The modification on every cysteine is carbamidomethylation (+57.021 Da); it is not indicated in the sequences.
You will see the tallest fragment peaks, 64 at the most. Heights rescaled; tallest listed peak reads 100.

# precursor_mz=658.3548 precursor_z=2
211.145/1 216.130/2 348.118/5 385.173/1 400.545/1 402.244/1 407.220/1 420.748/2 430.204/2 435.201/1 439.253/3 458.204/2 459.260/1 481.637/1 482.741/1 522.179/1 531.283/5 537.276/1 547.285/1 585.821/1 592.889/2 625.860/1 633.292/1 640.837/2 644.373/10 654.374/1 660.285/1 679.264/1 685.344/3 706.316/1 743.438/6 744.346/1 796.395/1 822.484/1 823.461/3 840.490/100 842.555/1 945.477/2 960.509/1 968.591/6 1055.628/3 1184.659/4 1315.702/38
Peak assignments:
* 402.244 = y3
* 531.283 = y4
* 644.373 = y5
* 743.438 = y6
* 840.490 = y7
* 420.748 = y7^2+
* 968.591 = y8
* 1055.628 = y9
* 1184.659 = y10
* 348.118 = b3
* 822.484 = y7-H2O
* 823.461 = y7-NH3
* 458.204 = b4-H2O
* 1315.702 = prec
* 439.253 = internal PVLE
Top hit: MESKPVLEVQR (confident)
Modifications: none
Bonds covered: 8 of 10
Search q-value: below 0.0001
Precursor neutral mass: 1314.695 Da

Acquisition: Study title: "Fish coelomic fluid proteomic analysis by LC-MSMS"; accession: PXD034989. Digestion protease: trypsin. Note that the instrument was timsTOF Pro.